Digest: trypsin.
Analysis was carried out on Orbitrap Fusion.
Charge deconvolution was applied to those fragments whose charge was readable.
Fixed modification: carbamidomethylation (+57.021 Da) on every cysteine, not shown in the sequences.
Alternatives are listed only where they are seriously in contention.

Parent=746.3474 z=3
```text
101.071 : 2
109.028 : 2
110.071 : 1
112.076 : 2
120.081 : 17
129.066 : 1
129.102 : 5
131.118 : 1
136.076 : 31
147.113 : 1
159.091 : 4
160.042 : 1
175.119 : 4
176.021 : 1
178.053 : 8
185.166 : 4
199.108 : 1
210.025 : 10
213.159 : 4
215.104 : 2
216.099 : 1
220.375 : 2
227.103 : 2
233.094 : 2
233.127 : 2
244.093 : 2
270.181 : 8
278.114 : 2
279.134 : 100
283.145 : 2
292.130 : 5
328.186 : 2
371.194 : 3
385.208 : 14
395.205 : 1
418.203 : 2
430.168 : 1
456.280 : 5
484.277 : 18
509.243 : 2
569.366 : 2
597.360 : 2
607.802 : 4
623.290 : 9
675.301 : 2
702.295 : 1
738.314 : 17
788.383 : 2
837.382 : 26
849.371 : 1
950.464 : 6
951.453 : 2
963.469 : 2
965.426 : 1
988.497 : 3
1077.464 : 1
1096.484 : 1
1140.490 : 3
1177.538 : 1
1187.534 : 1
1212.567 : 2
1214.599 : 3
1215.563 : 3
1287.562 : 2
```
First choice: AGYFNTDKQDFIVDNNGYR
Est. probability: 99%
Alternative assignments: -
Modifications: none; Molecular formula: C99H141N27O33; Precursor mass error: +0.8 ppm; Explained intensity: 34%; Bond coverage: 11 of 18; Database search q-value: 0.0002; Observed mass: 2236.020 Da; Residues whose order the peaks leave open: A1-G2, F4-Q9, G17-Y18
Ions assigned: a2 101.071, immonium F 120.081, b2 129.066, immonium Y 136.076, y1 175.119, b3 292.130, int(IVD) 328.186, y3 395.205, y4 509.243, y5 623.290, y6 738.314, y7 837.382, y8 950.464, b10 1140.490, y10 1212.567, b11 1287.562